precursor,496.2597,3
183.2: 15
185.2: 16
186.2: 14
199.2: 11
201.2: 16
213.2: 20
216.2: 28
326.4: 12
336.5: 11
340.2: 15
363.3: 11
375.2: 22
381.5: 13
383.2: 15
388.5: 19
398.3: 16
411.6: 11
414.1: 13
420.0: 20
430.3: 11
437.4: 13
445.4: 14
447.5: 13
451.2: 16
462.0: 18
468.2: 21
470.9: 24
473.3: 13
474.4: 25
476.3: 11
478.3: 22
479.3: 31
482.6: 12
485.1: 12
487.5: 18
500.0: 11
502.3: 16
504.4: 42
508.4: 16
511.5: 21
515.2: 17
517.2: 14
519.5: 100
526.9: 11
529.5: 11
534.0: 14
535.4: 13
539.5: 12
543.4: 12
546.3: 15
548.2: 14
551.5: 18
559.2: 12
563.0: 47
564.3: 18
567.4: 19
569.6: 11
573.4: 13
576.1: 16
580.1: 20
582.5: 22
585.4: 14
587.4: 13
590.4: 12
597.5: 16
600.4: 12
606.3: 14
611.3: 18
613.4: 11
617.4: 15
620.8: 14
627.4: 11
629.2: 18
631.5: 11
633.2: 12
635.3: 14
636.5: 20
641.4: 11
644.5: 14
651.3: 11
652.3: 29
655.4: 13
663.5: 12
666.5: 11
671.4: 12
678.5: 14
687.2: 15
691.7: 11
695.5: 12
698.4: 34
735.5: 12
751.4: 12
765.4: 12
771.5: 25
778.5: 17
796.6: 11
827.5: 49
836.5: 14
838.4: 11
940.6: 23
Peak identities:
519.5 y9^2
827.5 y7
563.0 y10^2
698.4 y6
216.2 b2
470.9 y8^2
940.6 y8
375.2 y3
636.5 y11^2
611.3 y5
613.4 b11^2
363.3 b3
Matches:
- SQFSPLESHVISR (confidence 99%)
Molecular formula: C65H103N19O21 | Error: -0.2 ppm | Matched intensity: 23% | Cleavages seen: 9 of 12 | Protein: MAP7 domain-containing protein 3 isoform X1 (MAP7D3, A0ABM5EVY4) | Position in protein: 287-299

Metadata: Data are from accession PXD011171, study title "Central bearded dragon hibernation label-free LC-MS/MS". Sample source (organism): Pogona vitticeps. The study profiles transcriptome and proteome changes across the hibernation season in a reptile, the central bearded dragon. Brain, heart and skeletal muscle were taken from three male animals per time point; proteomics compared late hibernation with 2 months post-arousal using label-free quantification. The peptides result from digestion with trypsin. Instrument = Orbitrap Fusion Lumos. Fragment m/z values are accurate only to about 0.5.